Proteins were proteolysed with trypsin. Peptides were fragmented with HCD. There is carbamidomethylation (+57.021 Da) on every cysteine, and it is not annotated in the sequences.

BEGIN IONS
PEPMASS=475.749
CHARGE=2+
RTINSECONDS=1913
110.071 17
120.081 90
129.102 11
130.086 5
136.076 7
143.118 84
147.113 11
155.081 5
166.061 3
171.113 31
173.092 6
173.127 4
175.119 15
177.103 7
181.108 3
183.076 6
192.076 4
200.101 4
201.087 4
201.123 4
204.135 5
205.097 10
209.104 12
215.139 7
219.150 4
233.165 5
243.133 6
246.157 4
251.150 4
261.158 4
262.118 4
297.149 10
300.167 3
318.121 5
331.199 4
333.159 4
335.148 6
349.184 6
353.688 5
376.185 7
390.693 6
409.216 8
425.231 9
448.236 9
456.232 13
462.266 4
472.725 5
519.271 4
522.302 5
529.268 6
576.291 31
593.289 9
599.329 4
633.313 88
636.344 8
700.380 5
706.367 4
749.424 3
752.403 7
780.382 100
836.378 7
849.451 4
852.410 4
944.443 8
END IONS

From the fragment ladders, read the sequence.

The precursor has m/z 475.749 and charge 2+, which gives a neutral mass of 949.483 Da.

y ladder, read from the C-terminal end, beginning with water plus a proton (19.018):
y1 175.119: +156.101 = R
y2 335.148: +160.029 = C(+57.02)
y3 448.236: +113.088 = L/I
y4 519.271: +71.035 = A
y5 576.291: +57.020 = G
y6 633.313: +57.022 = G
y7 780.382: +147.069 = F
The last y ion falls 170.11 short of MH+, which corresponds to a gap that fits A + V, or G + L/I (order open)

Sequence with mass gaps: [gap 170.11]FGGALCR. Read L as L or I.

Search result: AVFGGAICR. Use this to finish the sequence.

AV weighs 170.106, for the gap of 170.11.
Its calculated mass is 949.480 Da, and the precursor gives 949.483.

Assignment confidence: almost certain, 99%
Matched peaks:
780.382 y7
120.081 Imm-F
633.313 y6
143.118 a2
171.113 b2
576.291 y5
175.119 y1
205.097 internal-FG
448.236 y3
177.103 internal-FG-CO
390.693 y7++
335.148 y2
318.121 y2-NH3
519.271 y4
262.118 internal-FGG
300.167 b3-H2O